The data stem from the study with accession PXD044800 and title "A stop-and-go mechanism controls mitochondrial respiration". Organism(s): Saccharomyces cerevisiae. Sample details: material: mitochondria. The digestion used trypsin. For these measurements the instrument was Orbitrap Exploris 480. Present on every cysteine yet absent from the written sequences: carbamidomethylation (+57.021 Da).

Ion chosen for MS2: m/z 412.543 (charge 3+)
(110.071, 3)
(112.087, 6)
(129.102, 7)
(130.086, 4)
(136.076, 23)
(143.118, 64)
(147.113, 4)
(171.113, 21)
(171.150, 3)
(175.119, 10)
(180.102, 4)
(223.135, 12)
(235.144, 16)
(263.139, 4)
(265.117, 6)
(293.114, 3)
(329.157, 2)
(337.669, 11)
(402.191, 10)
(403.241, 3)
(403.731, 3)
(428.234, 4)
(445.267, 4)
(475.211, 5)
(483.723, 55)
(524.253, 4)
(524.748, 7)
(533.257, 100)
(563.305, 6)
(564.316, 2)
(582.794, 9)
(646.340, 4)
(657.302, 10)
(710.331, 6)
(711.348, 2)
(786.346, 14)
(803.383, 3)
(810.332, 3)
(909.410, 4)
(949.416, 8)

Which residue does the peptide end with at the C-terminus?
R, arginine.

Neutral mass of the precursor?
1234.607 Da, calculated as (m/z − 1.00728) × 3.

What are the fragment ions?
175.12 y1 +R, 445.27 y3 +NR, 223.14 y3^2+, 337.67 y5^2+ +ND, 803.38 y6 +E, 402.19 y6^2+, 483.72 y7^2+ +Y, 533.26 y8^2+ +V, 582.79 y9^2+ +V, 171.11 b2 +AV, 428.23 y3-17, 657.30 y5-17, 329.16 y5-17^2+, 786.35 y6-17, 949.42 y7-17, 475.21 y7-17^2+, 524.25 y8-18^2+, 524.75 y8-17^2+, 143.12 a2, 235.14 internal-VY-28, 263.14 internal-VY, 265.12 internal-YE-28, 293.11 internal-YE, 112.09 imm(R-17), 136.08 imm(Y)

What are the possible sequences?
AVVYENDNRR
Chance of being right: 0.99

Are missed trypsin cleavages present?
Total missed: 1 (after R9).

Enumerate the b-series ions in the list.
b2.

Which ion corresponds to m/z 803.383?
The signal at m/z 803.383 corresponds to y6, namely the last 6 residues (ENDNRR), charge 1+.

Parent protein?
Large ribosomal subunit protein uL4m (YML6, P51998), residues 77 to 86.